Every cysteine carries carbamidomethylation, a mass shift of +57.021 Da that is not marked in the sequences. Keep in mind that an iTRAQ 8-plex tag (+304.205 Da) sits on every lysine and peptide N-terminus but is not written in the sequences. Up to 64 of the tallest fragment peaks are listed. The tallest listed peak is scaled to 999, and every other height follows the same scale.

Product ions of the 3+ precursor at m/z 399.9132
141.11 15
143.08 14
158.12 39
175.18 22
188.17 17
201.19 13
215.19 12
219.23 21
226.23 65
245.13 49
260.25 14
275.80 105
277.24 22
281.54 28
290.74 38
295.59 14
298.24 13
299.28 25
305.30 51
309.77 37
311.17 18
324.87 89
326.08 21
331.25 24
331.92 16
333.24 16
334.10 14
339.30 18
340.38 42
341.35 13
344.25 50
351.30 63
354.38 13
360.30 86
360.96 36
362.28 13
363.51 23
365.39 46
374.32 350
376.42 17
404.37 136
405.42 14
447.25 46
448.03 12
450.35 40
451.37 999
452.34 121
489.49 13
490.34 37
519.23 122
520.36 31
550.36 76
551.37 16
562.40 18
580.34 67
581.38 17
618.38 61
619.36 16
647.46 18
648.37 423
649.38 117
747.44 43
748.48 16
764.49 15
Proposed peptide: FVPVYLR
How sure: 98%
Mods: only the fixed ones; Calculated mass: 1196.7224 Da; Mass error: -3.9 ppm; Intensity explained: 47%; Bonds covered: 3 of 6; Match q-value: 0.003; Protein: RNA cytidine acetyltransferase (Nat10, A6HNS0); Observed mass: 1196.718 Da
What each peak is: 451.37 is y3 | 648.37 is b3 | 649.38 is b3 M+1 | 275.80 is y4++ | 550.36 is y4 | 226.23 is y3++ | 747.44 is b4 | 158.12 is y1-NH3 | 175.18 is y1 | 748.48 is b4 M+1

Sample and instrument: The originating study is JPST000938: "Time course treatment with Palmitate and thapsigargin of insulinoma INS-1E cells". The sample under study is from Rattus rattus. Digestion protease: trypsin. Measured on LTQ Orbitrap Velos (CID). Fragment tolerance: 0.5 m/z.